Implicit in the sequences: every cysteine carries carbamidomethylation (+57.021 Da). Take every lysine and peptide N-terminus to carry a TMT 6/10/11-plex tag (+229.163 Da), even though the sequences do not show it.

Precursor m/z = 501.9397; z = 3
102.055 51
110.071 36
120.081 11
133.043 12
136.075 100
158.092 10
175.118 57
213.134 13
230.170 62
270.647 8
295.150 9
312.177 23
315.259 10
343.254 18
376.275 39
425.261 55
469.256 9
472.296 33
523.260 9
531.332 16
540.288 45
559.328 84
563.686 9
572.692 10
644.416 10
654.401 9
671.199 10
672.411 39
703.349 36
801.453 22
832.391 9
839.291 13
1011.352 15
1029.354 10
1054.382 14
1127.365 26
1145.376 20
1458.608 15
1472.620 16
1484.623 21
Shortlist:
* IESLEYDLHR (very high, 99%)
Mods: only the fixed ones | Calculated mass: 1502.7932 Da | Error: +2.7 ppm | Matched intensity: 75% | Bond coverage: 9 of 9 | Source protein: Uncharacterized protein (NEMVEDRAFT_v1g63023, A7RM94) | Protein's organism: Nematostella vectensis | Residues whose order the peaks leave open: none
Matched peaks:
immonium E: 102.055
immonium H: 110.071
immonium Y: 136.075
y1-NH3: 158.092
y1: 175.118
y3++: 213.134
intact tag: 230.170
y4++: 270.647
y2-NH3: 295.150
y2: 312.177
a1: 315.259
b1: 343.254
y3: 425.261
b2: 472.296
y4-NH3: 523.260
a3: 531.332
y4: 540.288
b3: 559.328
a4: 644.416
b4-H2O: 654.401
b4: 672.411
y5: 703.349
b5: 801.453
y6: 832.391

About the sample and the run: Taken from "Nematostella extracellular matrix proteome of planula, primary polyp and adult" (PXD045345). Origin (species): Nematostella vectensis. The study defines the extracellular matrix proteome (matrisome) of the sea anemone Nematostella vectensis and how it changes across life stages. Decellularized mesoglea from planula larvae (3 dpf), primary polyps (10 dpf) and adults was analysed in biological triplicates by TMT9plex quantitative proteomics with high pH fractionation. Conditions of this sample: material: decellularized mesoglea (extracellular matrix). Proteolysis: trypsin. Instrument = Q Exactive.